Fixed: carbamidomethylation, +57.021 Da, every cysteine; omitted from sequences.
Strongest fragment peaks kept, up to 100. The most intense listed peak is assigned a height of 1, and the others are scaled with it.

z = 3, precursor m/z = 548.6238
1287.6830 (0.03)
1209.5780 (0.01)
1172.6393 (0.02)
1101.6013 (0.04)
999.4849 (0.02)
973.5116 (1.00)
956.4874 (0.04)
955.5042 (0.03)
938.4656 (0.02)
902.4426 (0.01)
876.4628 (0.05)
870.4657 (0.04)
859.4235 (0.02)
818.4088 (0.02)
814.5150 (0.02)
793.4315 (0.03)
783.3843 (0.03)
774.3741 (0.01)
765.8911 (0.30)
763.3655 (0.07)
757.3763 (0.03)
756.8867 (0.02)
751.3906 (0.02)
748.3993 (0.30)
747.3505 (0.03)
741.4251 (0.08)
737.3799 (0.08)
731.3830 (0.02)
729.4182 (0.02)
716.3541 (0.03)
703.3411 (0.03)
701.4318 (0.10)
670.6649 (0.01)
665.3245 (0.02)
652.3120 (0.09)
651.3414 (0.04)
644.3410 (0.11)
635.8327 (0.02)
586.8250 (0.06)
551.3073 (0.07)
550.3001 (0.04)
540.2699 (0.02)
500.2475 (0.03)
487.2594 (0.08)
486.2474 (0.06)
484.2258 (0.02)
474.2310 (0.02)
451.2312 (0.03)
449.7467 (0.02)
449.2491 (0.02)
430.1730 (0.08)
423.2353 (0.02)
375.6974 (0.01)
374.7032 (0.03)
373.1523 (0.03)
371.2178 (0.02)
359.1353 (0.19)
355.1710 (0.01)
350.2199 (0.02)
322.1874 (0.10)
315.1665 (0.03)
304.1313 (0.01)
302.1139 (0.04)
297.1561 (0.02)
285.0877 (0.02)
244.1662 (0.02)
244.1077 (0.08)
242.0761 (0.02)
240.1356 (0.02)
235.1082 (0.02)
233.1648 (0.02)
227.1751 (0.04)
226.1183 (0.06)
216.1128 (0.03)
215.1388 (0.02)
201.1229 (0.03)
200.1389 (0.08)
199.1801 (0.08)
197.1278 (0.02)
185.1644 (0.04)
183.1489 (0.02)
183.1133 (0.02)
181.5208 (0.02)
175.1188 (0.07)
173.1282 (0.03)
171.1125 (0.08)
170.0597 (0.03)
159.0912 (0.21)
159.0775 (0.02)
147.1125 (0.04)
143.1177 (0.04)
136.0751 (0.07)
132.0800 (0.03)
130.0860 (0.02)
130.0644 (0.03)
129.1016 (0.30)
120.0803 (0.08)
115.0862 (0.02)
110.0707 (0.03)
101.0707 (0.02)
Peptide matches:
1. IGWDAKPQPTVEFR | 0.99
Formula: C76H114N20O21
Error: +1.7 ppm
Explained intensity: 66%
Backbone bonds with an ion: 13 of 13
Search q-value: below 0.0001
Protein match: DUF803 domain-containing protein (TGME49_312622, S8EUE6)
Protein positions: 757-770
Taxon: Toxoplasma gondii
Residues the ladder does not order: none
Matched peaks:
- immonium Q, 101.0707
- immonium F, 120.0803
- a2, 143.1177
- immonium W, 159.0912
- b2, 171.1125
- internal TV-CO, 173.1282
- y1, 175.1188
- internal TV-H2O, 183.1133
- internal AK, 200.1389
- internal TV, 201.1229
- internal GW-CO, 216.1128
- y3++, 226.1183
- internal GW, 244.1077
- internal WD, 302.1139
- internal DAK, 315.1665
- y2, 322.1874
- internal GWD, 359.1353
- internal WDA, 373.1523
- y6++, 374.7032
- b7-H2O++, 375.6974
- internal GWDA, 430.1730
- y3, 451.2312
- y8++, 487.2594
- y4, 550.3001
- y9++, 551.3073
- y10++, 586.8250
- y11-NH3++, 635.8327
- y11++, 644.3410
- y5, 651.3414
- y6-NH3, 731.3830
- y12++, 737.3799
- y6, 748.3993
- y13-H2O++, 756.8867
- y13-NH3++, 757.3763
- y13++, 765.8911
- y7-NH3, 859.4235
- y7, 876.4628
- y8-H2O, 955.5042
- y8-NH3, 956.4874
- y8, 973.5116
- y9, 1101.6013
- y10, 1172.6393
- y11, 1287.6830

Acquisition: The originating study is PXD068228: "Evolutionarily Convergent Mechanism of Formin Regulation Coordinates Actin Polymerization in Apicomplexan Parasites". The sample comes from Toxoplasma gondii ME49. Protease for the digest: trypsin. MS/MS acquired on Orbitrap Eclipse.